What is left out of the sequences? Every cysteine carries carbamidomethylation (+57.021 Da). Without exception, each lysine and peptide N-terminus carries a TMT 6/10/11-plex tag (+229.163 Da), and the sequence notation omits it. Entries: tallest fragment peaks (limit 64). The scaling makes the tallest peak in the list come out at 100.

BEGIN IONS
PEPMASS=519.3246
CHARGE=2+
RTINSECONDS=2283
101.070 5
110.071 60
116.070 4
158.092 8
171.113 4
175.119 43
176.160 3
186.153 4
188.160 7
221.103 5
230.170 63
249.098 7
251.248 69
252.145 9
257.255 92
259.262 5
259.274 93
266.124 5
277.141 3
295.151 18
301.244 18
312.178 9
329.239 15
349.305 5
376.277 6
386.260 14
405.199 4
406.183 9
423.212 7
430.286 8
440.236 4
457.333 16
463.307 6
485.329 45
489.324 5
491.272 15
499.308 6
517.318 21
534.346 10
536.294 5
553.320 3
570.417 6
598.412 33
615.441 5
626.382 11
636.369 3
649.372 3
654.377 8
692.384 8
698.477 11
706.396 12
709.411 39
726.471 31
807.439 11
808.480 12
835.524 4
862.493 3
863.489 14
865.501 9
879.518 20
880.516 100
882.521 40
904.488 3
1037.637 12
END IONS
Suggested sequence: VGVIQHR
Reliability: near certain, 99%
Close rivals: none found
PTMs: only the fixed ones
Calculated mass: 1036.6345 Da
Precursor error: +0.2 ppm
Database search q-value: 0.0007
From protein: 40S ribosomal protein S4 (MGAL_10B081526, A0A8B6FLH7)
Position in protein: 209-215
Organism: Mytilus galloprovincialis
Labelled peaks:
- 101.070: immonium Q
- 110.071: immonium H
- 158.092: y_1-NH3+
- 175.119: y_1+
- 230.170: cleaved tag
- 295.151: y_2-NH3+
- 301.244: a_1+
- 312.178: y_2+
- 329.239: b_1+
- 386.260: b_2+
- 423.212: y_3-NH3+
- 440.236: y_3+
- 457.333: a_3+
- 485.329: b_3+
- 536.294: y_4-NH3+
- 553.320: y_4+
- 570.417: a_4+
- 598.412: b_4+
- 692.384: y_6-NH3+
- 698.477: a_5+
- 709.411: y_6+
- 726.471: b_5+
- 1037.637: parent+

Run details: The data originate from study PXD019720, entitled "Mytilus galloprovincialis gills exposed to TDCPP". The sample originates from Mytilus galloprovincialis. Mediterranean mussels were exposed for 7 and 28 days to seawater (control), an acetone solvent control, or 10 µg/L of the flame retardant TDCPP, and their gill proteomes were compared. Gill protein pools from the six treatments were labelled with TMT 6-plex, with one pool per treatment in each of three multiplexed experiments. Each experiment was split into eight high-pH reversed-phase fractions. Recorded for this sample: run type: fraction series; material: gills; mixed conditions: control, solvent control (acetone) and TDCPP 10 µg/L at 7 and 28 days; extract: high pH reversed-phase peptide fraction; fraction: fraction 6. Protease: trypsin. Mass spectrometer used: LTQ Orbitrap Elite.